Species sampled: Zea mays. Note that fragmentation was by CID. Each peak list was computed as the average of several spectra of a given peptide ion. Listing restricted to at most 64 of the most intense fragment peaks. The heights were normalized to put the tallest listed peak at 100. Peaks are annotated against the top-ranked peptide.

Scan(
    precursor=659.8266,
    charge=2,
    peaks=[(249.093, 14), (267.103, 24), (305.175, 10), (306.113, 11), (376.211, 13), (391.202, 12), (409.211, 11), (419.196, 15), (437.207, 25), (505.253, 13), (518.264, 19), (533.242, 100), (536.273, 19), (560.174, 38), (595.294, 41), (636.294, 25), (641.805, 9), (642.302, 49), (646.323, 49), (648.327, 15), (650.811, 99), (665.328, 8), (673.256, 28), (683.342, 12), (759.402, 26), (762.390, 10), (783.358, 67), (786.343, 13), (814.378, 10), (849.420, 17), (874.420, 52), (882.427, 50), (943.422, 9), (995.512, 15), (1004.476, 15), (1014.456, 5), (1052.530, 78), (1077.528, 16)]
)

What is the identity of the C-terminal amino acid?
Lysine (K)

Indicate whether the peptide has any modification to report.
Negative.

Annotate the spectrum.
y3	305.175
y4	376.211
y5	505.253
y6	636.294
y7	783.358
y8	882.427
y9	995.512
y10	1052.530
y11^2	595.294
b2	267.103
b4	437.207
b5	536.273
b6	683.342
b7	814.378
b8	943.422
b9	1014.456
b2-H2O	249.093
b3-H2O	306.113
b4-H2O	419.196
b5-H2O	518.264
b6-H2O	665.328
a4	409.211
p-H2O^2	650.811

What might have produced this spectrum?
EHGLVFMEASAK
Reliability: 99%

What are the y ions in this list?
y3, y4, y5, y6, y7, y8, y9, y10 and y11.

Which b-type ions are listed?
b2, b4, b5, b6, b7, b8 and b9.